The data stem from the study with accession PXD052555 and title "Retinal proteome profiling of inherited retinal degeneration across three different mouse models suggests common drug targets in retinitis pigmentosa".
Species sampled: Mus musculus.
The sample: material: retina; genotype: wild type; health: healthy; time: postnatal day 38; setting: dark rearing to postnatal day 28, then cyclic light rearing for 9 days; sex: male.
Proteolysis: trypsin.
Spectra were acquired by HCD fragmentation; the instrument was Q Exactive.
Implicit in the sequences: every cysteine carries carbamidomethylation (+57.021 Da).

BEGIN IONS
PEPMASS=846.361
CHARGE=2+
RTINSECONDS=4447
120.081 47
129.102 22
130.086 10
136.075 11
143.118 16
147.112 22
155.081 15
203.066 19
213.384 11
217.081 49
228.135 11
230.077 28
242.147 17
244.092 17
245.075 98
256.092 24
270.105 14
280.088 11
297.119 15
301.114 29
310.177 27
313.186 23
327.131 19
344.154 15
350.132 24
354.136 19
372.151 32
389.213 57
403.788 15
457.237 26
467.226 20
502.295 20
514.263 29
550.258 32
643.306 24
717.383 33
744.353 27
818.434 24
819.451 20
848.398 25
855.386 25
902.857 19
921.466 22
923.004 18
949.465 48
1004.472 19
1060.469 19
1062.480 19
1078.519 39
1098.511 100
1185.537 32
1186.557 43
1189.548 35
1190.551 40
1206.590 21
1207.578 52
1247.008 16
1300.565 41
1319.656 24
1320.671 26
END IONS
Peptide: DEFDSPEQTEGFYK, 99%
Modifications: none
Formula: C75H102N16O29
Theoretical neutral mass: 1690.6999 Da
Share of listed intensity explained: 36%
Cleavages seen: 9 of 13
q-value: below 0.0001
Protein match: Ribosomal L1 domain-containing protein 1 (Rsl1d1, Q8BVY0)
Residues: 101-114
Taxon: Mus musculus
Observed mass: 1690.707 Da
Residues the ladder does not order: D1-E2, P6-Q8, G11-F12
Interpreted peaks:
| m/z | ion |
|---|---|
| 120.081 | immonium F |
| 129.102 | y1-H2O+ |
| 130.086 | y1-NH3+ |
| 136.075 | immonium Y |
| 147.112 | y1+ |
| 217.081 | a2+ |
| 245.075 | b2+ |
| 310.177 | y2+ |
| 350.132 | int FDS |
| 514.263 | y4+ |
| 643.306 | y5+ |
| 744.353 | y6+ |
| 855.386 | y7-NH3+ |
| 1098.511 | y9+ |
| 1185.537 | y10+ |
| 1300.565 | y11+ |
Likely interfering peptide: GDGAALQEMTSQINQK (2+), giving b3+ 230.077, b4+ 301.114, b5+ 372.151, y3+ 389.213, y4+ 502.295, y6+ 717.383, y7+ 818.434, y9+ 1078.519, y11+ 1319.656